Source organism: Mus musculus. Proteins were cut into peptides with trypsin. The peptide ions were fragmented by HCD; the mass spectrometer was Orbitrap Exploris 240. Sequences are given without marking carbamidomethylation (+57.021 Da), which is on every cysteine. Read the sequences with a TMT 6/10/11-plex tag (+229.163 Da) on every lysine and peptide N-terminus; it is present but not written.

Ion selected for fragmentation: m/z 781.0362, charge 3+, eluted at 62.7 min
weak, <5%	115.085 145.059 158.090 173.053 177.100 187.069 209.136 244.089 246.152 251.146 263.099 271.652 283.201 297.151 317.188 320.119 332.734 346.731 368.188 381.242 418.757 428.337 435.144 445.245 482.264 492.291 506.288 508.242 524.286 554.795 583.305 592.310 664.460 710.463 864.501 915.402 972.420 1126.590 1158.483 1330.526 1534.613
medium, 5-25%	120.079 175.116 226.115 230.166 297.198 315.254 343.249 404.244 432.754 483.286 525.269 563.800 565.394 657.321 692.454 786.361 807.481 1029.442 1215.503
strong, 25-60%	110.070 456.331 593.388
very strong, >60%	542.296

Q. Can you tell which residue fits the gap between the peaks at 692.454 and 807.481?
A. The two peaks differ by 115.027; this matches asparagine (N) with deamidation, residue mass 115.027.

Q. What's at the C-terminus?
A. Arginine (R).

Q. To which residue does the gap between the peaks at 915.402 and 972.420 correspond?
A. A difference of 57.018 is observed; it matches glycine (G), residue mass 57.021.

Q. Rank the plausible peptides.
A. {"ILHVN(deam)GFN(deam)GEGGEEDPQAAR": 0.99}

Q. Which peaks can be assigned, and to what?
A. 110.070 is H immonium, 120.079 is F immonium, 145.059 is int. N(deam)G-CO, 158.090 is y1-NH3, 173.053 is int. N(deam)G, 175.116 is y1, 187.069 is int. GE, 226.115 is int. PQ, 230.166 is cleaved tag, 244.089 is int. GEG, 246.152 is y2, 251.146 is int. LH, 263.099 is int. FN(deam), 271.652 is y5++, 297.151 is int. PQA, 297.198 is b3++, 315.254 is a1, 317.188 is y3, 320.119 is int. N(deam)GF, 343.249 is b1, 346.731 is b4++, 368.188 is int. PQAA, 404.244 is b5++, 428.337 is a2, 432.754 is b6++, 435.144 is int. N(deam)GFN(deam), 445.245 is y4, 456.331 is b2, 506.288 is b7++, 525.269 is y5-NH3, 542.296 is y5, 554.795 is b8-H2O++, 563.800 is b8++, 565.394 is a3, 583.305 is b9-H2O++, 592.310 is b9++, 593.388 is b3, 657.321 is y6, 664.460 is a4, 692.454 is b4, 786.361 is y7, 807.481 is b5, 864.501 is b6, 915.402 is y8, 972.420 is y9, 1029.442 is y10, 1126.590 is b8, 1158.483 is y11, 1215.503 is y12, 1330.526 is y13, 1534.613 is y15

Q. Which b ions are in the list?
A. b1, b2, b3, b4, b5, b6, b7, b8 and b9.